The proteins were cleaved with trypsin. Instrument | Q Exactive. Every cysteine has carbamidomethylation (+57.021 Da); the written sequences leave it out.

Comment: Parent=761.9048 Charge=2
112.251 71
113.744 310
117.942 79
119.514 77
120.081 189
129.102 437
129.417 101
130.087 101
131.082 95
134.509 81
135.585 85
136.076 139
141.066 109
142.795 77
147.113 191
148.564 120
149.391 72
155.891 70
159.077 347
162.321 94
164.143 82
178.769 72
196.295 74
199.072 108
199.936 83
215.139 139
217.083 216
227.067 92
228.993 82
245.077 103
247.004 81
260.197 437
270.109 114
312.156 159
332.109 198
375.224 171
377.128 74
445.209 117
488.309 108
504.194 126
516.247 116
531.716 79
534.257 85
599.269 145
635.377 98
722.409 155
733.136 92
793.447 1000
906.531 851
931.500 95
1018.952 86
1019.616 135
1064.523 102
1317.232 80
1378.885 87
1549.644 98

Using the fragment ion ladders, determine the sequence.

Precursor neutral mass is 1521.795 Da (m/z 761.9048, charge state 2+).

Here is the y series, read from the C-terminus and starting from water plus a proton (19.018):
y1 147.113: +128.095 = K
y2 260.197: +113.084 = L/I
y3 375.224: +115.027 = D
y4 488.309: +113.085 = L/I
y5 635.377: +147.068 = F
y6 722.409: +87.032 = S
y7 793.447: +71.038 = A
y8 906.531: +113.084 = L/I
y9 1019.616: +113.085 = L/I
From the end of the y ladder to the whole peptide (MH+): 503.19 = a gap, not read here

b ladder as read from the N-terminus, with a proton (1.007) as the base:
b2 159.077: +158.070 = a gap that may be A + S, or G + T (this step gives no order)
b ion 504.194: +345.117 = a gap, not read here

Combined: [158.070 Da][345.117 Da]LLASFLDLK. These steps give only the mass of each gap. Leu and Ile weigh the same, so both are written L.

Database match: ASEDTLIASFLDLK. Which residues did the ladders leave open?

Gap 158.070 -> AS (158.069)
Gap 345.117 -> EDT (345.117)
Calculated mass 1521.793 Da; observed 1521.795 Da.

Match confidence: 0.99
Ions assigned:
- 147.113: y1
- 260.197: y2
- 375.224: y3
- 488.309: y4
- 635.377: y5
- 722.409: y6
- 793.447: y7
- 906.531: y8
- 1019.616: y9
- 159.077: b2
- 504.194: b5
- 129.102: y1-H2O
- 130.087: y1-NH3
- 141.066: b2-H2O
- 270.109: b3-H2O
- 599.269: b6-H2O
- 131.082: a2
- 199.072: int. SE-H2O
- 215.139: int. TL
- 217.083: int. SE
- 227.067: int. ED-H2O
- 245.077: int. ED
- 332.109: int. SED
- 120.081: imm. F